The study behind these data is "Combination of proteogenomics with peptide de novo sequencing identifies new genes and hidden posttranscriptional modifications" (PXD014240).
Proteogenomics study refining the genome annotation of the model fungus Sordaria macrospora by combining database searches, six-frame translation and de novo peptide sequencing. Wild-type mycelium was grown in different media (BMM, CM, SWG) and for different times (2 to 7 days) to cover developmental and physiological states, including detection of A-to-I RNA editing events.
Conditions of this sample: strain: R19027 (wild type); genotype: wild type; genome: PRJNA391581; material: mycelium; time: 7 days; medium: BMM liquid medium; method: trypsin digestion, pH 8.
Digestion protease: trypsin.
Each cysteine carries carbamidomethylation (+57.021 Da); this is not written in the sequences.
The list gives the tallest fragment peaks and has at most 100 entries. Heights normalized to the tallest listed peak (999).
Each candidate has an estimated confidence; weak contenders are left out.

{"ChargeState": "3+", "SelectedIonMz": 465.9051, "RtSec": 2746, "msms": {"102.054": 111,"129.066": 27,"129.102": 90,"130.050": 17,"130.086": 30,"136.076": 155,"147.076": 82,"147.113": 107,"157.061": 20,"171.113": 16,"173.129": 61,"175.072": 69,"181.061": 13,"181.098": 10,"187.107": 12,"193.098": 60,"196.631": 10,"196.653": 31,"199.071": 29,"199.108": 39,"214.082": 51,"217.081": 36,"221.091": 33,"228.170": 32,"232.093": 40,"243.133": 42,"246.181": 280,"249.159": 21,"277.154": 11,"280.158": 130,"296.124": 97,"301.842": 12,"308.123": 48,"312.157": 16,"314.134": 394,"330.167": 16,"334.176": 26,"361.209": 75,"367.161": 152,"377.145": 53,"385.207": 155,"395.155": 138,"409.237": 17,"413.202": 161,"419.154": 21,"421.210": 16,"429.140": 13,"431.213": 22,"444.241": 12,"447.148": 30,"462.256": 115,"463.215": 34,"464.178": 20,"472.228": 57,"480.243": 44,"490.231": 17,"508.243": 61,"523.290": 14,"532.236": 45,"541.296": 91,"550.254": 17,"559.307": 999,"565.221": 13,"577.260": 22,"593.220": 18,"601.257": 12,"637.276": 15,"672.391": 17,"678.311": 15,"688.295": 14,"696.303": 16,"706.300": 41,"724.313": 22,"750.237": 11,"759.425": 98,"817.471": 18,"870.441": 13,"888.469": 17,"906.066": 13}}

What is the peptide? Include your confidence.
* SSGYIESLPTDVK - 99%

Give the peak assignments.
{"147.113": "y(1) +K", "246.181": "y(2) +V", "361.209": "y(3) +D", "462.256": "y(4) +T", "559.307": "y(5) +P", "280.158": "y(5) 2+", "672.391": "y(6) +L", "759.425": "y(7) +S", "888.469": "y(8) +E", "175.072": "b(2) +SS", "232.093": "b(3) +G", "395.155": "b(4) +Y", "508.243": "b(5) +I", "637.276": "b(6) +E", "724.313": "b(7) +S", "129.102": "y(1)-H2O", "130.086": "y(1)-NH3", "228.170": "y(2)-H2O", "444.241": "y(4)-H2O", "541.296": "y(5)-H2O", "157.061": "b(2)-H2O", "214.082": "b(3)-H2O", "377.145": "b(4)-H2O", "490.231": "b(5)-H2O", "706.300": "b(7)-H2O", "147.076": "a(2)", "367.161": "a(4)", "480.243": "a(5)", "171.113": "int. PT-CO", "181.098": "int. PT-H2O", "193.098": "int. GY-CO", "199.071": "int. ES-H2O", "199.108": "int. PT", "217.081": "int. ES", "221.091": "int. GY", "243.133": "int. IE", "249.159": "int. YI-CO", "277.154": "int. YI", "296.124": "int. PTD-H2O", "308.123": "int. SGY", "312.157": "int. IES-H2O", "314.134": "int. PTD", "330.167": "int. IES", "334.176": "int. GYI", "413.202": "int. PTDV", "421.210": "int. SGYI", "463.215": "int. GYIE", "102.054": "immonium E", "136.076": "immonium Y"}